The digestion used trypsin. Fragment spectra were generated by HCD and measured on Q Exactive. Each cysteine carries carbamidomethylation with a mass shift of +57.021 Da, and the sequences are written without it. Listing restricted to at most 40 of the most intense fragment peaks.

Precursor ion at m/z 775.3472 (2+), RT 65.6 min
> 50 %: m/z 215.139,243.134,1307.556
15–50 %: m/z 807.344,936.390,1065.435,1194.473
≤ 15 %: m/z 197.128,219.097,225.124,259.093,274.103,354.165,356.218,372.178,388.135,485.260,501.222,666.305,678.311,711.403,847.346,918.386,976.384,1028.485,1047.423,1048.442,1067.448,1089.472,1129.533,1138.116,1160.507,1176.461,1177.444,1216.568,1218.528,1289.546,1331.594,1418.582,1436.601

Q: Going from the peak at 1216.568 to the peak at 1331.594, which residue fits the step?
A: The interval measures 115.026 and matches aspartate (D), residue mass 115.027.

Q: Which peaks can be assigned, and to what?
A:
a2: 215.139
y2: 219.097
b2-H2O: 225.124
b2: 243.134
internal-EE: 259.093
internal-SDA: 274.103
internal-ELE-H2O: 354.165
b3: 356.218
internal-ELE: 372.178
internal-EEE: 388.135
b4: 485.260
internal-ELEE: 501.222
b11++: 666.305
y6: 678.311
y7: 807.344
y8-H2O: 918.386
y8: 936.390
b8: 1028.485
y9-H2O: 1047.423
y9: 1065.435
b9: 1129.533
y10-H2O: 1176.461
y10-NH3: 1177.444
y10: 1194.473
b10: 1216.568
y11-H2O: 1289.546
y11: 1307.556
b11: 1331.594
y12-H2O: 1418.582
y12: 1436.601

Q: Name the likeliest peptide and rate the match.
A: IELEEEERTSDAE
Confidence: 99%

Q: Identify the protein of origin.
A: Succinate--CoA ligase [ADP-forming] subunit alpha (sucD, O67547), residues 293 to 305.

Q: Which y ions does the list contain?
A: y2, y6, y7, y8, y9, y10, y11 and y12.

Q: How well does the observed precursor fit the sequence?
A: m/z calculated: 775.3468. Resulting error: +0.5 ppm.